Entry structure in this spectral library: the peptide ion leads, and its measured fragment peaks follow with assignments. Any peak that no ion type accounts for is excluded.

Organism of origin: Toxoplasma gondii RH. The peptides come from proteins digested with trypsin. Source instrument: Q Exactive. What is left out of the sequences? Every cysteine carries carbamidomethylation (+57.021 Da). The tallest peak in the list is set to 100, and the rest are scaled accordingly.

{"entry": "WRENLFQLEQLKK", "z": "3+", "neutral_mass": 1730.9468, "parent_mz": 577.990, "x": [120.081, 129.102, 130.087, 147.113, 159.092, 275.209, 371.191, 586.274, 645.396, 699.359, 758.474, 818.436, 846.427], "abundance": [100, 64, 22, 28, 7, 8, 11, 26, 9, 39, 16, 10, 14], "annotation": ["imm. F", "y1-H2O", "y1-NH3", "y1", "imm. W", "y2", "QLE internal", "b4", "y5", "b5", "y6", "a6", "b6"]}
Match probability: 0.99

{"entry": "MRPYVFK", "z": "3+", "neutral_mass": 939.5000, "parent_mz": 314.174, "x": [70.065, 72.081, 74.060, 84.081, 104.053, 112.087, 120.081, 129.102, 130.086, 136.076, 147.113, 233.129, 254.161, 261.123, 271.123, 276.170, 288.150, 294.181, 327.189, 393.249, 405.237, 516.295, 520.271, 548.266], "abundance": [100, 90, 12, 71, 29, 7, 62, 70, 37, 14, 52, 11, 4, 9, 35, 11, 13, 40, 3, 10, 4, 4, 13, 13], "annotation": ["imm. P", "imm. V", "y1²⁺", "imm. K-NH3", "imm. M", "imm. R-NH3", "imm. F", "y1-H2O", "y1-NH3", "imm. Y", "y1", "PY-CO internal", "RP internal", "PY internal", "b2-NH3", "y2-H2O", "b2", "y2", "y5²⁺", "y3", "y6²⁺", "RPYV internal", "a4", "b4"]}
Match probability: 0.99